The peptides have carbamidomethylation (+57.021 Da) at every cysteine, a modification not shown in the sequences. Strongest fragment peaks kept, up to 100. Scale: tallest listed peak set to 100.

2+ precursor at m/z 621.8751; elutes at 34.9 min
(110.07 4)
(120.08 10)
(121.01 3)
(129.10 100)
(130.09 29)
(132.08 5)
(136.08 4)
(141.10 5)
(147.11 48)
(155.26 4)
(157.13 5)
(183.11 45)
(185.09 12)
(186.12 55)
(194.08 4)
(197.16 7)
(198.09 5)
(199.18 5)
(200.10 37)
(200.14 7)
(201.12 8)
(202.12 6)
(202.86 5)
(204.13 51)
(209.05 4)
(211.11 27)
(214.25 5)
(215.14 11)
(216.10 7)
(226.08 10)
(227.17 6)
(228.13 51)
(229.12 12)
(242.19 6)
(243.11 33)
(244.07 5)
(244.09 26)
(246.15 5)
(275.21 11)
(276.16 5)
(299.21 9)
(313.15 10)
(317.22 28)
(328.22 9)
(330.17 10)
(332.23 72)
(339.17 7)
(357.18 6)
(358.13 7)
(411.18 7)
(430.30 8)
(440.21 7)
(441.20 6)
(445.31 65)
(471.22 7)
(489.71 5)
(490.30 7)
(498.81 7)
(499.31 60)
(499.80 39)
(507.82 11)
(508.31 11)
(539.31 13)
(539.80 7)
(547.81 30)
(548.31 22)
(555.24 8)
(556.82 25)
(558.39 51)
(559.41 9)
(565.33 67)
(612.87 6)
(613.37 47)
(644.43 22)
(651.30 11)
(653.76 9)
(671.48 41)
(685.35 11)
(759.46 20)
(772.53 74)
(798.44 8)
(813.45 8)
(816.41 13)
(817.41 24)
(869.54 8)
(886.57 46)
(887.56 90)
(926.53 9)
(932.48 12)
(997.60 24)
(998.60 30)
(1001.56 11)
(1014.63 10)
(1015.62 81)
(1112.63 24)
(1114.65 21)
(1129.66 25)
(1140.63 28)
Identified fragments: y1-H2O = 129.10 | y1-NH3 = 130.09 | y1 = 147.11 | int. GK = 186.12 | int. LL-CO = 199.18 | a2 = 200.14 | b2-NH3 = 211.11 | int. TL = 215.14 | int. QN(deam)-CO = 216.10 | int. LL = 227.17 | b2 = 228.13 | int. NQ = 243.11 | int. QN(deam) = 244.09 | y2 = 275.21 | int. LGK = 299.21 | int. TLL = 328.22 | int. N(deam)TL = 330.17 | y3 = 332.23 | b3-NH3 = 339.17 | y4 = 445.31 | b4 = 471.22 | y9-H2O²⁺ = 499.31 | y9-NH3²⁺ = 499.80 | y9²⁺ = 508.31 | b5-NH3 = 555.24 | y10-NH3²⁺ = 556.82 | y5 = 558.39 | y10²⁺ = 565.33 | prec-H2O²⁺ = 612.87 | prec-NH3²⁺ = 613.37 | y6 = 671.48 | b6 = 685.35 | y7 = 772.53 | b7 = 798.44 | y8-H2O = 869.54 | y8 = 887.56 | y9-H2O = 997.60 | y9-NH3 = 998.60 | y9 = 1015.62 | y10-NH3 = 1112.63 | y10 = 1129.66
Peptide matches:
  LNQN(deam)TLLLGKK	0.50
  LNQ(deam)NTLLLGKK	0.45
The site of the modification is ambiguous.
Protein's organism: Homo sapiens
Measured neutral mass: 1241.736 Da

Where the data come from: The sample originates from Homo sapiens. The digest was prepared with trypsin. Fragmentation | HCD.